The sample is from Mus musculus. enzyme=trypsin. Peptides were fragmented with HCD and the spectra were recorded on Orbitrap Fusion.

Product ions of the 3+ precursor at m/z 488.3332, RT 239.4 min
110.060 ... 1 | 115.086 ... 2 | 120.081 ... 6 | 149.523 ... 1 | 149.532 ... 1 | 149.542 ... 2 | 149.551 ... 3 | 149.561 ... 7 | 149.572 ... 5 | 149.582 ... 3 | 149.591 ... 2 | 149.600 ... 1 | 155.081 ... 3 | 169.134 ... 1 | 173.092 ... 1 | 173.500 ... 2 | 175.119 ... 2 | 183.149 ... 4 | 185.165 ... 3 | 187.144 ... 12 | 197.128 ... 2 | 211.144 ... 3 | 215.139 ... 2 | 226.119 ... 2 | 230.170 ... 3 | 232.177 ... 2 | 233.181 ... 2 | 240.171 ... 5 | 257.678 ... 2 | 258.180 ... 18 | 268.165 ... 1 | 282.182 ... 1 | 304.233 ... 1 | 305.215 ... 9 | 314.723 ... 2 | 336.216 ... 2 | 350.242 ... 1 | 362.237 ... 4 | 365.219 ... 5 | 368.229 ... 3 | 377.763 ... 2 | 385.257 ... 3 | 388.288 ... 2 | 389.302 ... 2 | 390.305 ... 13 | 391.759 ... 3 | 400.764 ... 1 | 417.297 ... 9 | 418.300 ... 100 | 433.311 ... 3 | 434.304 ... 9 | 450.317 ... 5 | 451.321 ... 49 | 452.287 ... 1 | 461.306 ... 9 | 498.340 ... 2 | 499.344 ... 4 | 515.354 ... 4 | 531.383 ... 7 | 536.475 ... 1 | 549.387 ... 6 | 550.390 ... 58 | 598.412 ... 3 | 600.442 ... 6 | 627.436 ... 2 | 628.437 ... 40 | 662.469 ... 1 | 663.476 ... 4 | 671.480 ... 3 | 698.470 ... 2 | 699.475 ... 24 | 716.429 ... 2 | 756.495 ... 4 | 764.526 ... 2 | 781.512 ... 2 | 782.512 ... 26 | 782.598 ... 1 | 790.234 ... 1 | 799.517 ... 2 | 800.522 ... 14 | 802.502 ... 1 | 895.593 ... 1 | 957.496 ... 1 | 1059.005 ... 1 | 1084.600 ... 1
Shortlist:
1. (tmtpro)-LPLATIVK(tmtpro) (prob. 99%)
Calculated monoisotopic mass: 1461.9780 Da; Intensity explained: 67%; Bond coverage: 7 of 7; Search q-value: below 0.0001; Protein match: Metastasis-associated protein MTA2 (Mta2, Q9R190); Protein positions: 515-522; Measured neutral mass: 1461.978 Da
Annotated peaks: 418.300 = b1, 550.390 = y2, 451.321 = y1, 628.437 = b3, 782.512 = b5-H2O, 699.475 = b4, 800.522 = b5, 390.305 = a1, 187.144 = internal-TI-CO, 305.215 = cleaved tag, 600.442 = a3, 663.476 = y3, 515.354 = b2, 183.149 = internal-PL-CO, 155.081 = internal-AT-H2O, 433.311 = y1-H2O, 671.480 = a4, 211.144 = internal-PL, 215.139 = internal-TI, 197.128 = internal-TI-H2O, 764.526 = y4, 173.092 = internal-AT, 895.593 = b6-H2O, 282.182 = internal-PLA